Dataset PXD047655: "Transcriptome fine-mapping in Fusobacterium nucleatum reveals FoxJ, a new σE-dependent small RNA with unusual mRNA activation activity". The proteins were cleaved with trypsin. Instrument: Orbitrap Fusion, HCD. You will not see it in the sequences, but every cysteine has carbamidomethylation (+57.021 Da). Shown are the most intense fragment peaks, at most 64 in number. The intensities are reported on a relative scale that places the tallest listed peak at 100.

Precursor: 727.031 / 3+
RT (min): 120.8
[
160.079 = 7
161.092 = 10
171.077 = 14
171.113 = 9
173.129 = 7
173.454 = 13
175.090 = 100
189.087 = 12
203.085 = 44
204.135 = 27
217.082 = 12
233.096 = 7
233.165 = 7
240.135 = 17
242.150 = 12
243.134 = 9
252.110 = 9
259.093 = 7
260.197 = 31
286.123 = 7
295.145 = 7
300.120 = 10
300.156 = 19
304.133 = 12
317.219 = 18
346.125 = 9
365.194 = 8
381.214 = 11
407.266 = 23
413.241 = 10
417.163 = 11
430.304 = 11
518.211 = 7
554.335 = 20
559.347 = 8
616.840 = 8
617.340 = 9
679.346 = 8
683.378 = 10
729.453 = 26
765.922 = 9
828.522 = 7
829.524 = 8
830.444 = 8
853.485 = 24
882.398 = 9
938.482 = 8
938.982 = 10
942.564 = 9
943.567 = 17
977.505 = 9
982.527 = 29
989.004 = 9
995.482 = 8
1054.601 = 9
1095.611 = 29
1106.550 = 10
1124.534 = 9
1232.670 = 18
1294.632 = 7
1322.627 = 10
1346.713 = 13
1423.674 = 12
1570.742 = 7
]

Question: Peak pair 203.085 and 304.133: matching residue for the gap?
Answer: They sit 101.048 apart, and that matches threonine (T) (residue mass 101.048).

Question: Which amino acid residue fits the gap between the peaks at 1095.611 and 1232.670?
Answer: The residue mass of histidine (H) is 137.059, which matches the gap of 137.059.

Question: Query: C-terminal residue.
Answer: Lysine, written K.

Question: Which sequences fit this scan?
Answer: AMTSEEALNHLEGLEFFIK
How sure: confident, 99%

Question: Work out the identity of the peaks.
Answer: {"int. TS-CO": 161.09, "int. TS-H2O": 171.08, "int. GL": 171.11, "a2": 175.09, "int. TS": 189.09, "b2": 203.09, "y3++": 204.14, "int. SE": 217.08, "int. MT": 233.10, "int. LE": 243.13, "int. NH": 252.11, "int. EE": 259.09, "y2": 260.20, "b3-H2O": 286.12, "int. FF": 295.15, "int. LEG": 300.16, "b3": 304.13, "int. SEE": 346.13, "int. LNH": 365.19, "y3": 407.27, "int. LEGL": 413.24, "int. SEEA": 417.16, "y4": 554.34, "y10++": 616.84, "y10++ 13C": 617.34, "y5": 683.38, "y13++": 765.92, "y14++": 830.44, "y7": 853.49, "y16++": 938.48, "y16++ 13C": 938.98, "y8": 982.53, "y17++": 989.00, "y9": 1095.61, "y10": 1232.67, "y11": 1346.71}

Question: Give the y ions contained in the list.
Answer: y2, y3, y4, y5, y7, y8, y9, y10, y11, y13, y14, y16 and y17.